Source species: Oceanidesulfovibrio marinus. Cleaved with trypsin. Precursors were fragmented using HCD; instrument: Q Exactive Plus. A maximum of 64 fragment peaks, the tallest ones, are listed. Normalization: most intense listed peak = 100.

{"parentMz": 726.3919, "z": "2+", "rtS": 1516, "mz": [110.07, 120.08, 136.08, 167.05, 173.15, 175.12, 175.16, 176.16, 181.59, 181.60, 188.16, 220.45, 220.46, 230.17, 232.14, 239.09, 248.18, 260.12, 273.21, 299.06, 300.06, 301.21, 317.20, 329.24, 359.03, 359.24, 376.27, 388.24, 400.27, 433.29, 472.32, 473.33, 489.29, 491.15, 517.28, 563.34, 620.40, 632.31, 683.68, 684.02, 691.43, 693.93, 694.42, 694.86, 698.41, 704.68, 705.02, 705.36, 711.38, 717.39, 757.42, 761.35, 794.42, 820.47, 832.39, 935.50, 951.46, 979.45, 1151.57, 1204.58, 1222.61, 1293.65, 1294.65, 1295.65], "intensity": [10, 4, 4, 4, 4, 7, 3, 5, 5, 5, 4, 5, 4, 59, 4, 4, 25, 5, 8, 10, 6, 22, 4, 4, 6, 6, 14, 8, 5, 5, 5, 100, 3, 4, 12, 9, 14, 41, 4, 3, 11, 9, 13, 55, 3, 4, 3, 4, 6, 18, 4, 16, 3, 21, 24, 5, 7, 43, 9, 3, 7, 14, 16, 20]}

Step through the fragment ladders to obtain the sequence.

Precursor neutral mass is 1450.769 Da (m/z 726.3919, charge state 2+).

y ladder (C-terminus first), start = water + proton (19.018):
y1 376.27: +357.25 = K(+229.16)
y2 473.33: +97.06 = P
y3 620.40: +147.07 = F
y4 691.43: +71.03 = A
y5 820.47: +129.04 = E
y6 935.50: +115.03 = D
y8 1151.57: +216.07 = tentatively D + T, or E + S, order unknown
Remainder from the last y ion to MH+: 300.21 = A with the terminal +229.16

In the b series, reading runs from the N-terminus and begins at a proton (1.007):
b1 301.21: +300.20 = A with the terminal +229.16
b2 388.24: +87.03 = S
b3 517.28: +129.04 = E
b4 632.31: +115.03 = D
b5 761.35: +129.04 = E
b6 832.39: +71.04 = A
b7 979.45: +147.06 = F
Delta (MH+ - H2O - last b): 454.32 = tentatively K(+229.16) + P, order unknown

Answer: the peptide is [TMT6plex]-ASEDEAFPK[TMT6plex], with calculated mass 1450.771 Da.

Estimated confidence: near certain, 99%
Ions assigned: y1 +K[TMT6plex] (376.27); y2 +P (473.33); y3 +F (620.40); y4 +A (691.43); y5 +E (820.47); y6 +D (935.50); y8 +SE (1151.57); b1 +[TMT6plex]-A (301.21); b2 +S (388.24); b3 +E (517.28); b4 +D (632.31); b5 +E (761.35); b6 +A (832.39); b7 +F (979.45); a1 (273.21); a3 (489.29); a7 (951.46); parent-H2O++ (717.39); imm F (120.08); intact tag (230.17)